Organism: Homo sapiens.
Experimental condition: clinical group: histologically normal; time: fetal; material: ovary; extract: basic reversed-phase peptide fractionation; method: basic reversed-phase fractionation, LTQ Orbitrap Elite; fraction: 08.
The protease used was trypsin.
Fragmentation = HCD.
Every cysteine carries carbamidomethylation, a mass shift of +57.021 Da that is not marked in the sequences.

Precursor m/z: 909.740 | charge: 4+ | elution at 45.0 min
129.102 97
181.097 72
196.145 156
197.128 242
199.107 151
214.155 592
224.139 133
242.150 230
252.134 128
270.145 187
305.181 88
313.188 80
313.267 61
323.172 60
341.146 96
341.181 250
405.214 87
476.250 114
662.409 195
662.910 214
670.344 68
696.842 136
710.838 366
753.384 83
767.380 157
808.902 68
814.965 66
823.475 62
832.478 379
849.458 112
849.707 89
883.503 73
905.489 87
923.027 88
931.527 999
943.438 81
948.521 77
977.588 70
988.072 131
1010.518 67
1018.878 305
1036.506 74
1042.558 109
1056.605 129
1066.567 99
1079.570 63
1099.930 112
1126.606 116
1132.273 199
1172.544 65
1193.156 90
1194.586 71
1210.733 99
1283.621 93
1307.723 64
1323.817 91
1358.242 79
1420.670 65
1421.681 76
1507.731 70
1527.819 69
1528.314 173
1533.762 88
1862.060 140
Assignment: QLPTAAPDKTEVTGDHIPTPQDLPQRKPSLVASK
Confidence: very likely
Also possible: nothing close
Modifications: none
Elemental formula: C159H263N45O52
Backbone bonds with an ion: 13 of 33
Source protein: cAMP-regulated phosphoprotein 19 (ARPP19, P56211)
Protein positions: 76-109
Organism: Homo sapiens
Order not shown by the fragments: Q1-L2, T4-A5, P7-K9, T10-V12, T13-D15, P18-T19, P20-D22, P24-V31, A32-K34
Fragment assignments: y1-H2O 129.102 | internal-PT-H2O 181.097 | internal-PT 199.107 | a2 214.155 | b2-H2O 224.139 | b2 242.150 | internal-PTA-H2O 252.134 | internal-PTA 270.145 | y3 305.181 | internal-KPS 313.188 | internal-PQD 341.146 | internal-PDK 341.181 | y12^2 662.409 | y12^2 M+1 662.910 | internal-PDKTEV 670.344 | y15-H2O^2 823.475 | y15^2 832.478 | y32^4 849.458 | y32^4 M+1 849.707 | y25^3 905.489 | y17-NH3^2 923.027 | y17^2 931.527 | y18^2 988.072 | y28^3 1018.878 | y29^3 1042.558 | y19^2 1056.605 | y31^3 1099.930 | y32^3 1132.273 | y22^2 1193.156 | y11 1210.733 | y12 1323.817 | b15-NH3 1507.731 | y28^2 1527.819 | y28^2 M+1 1528.314 | y17 1862.060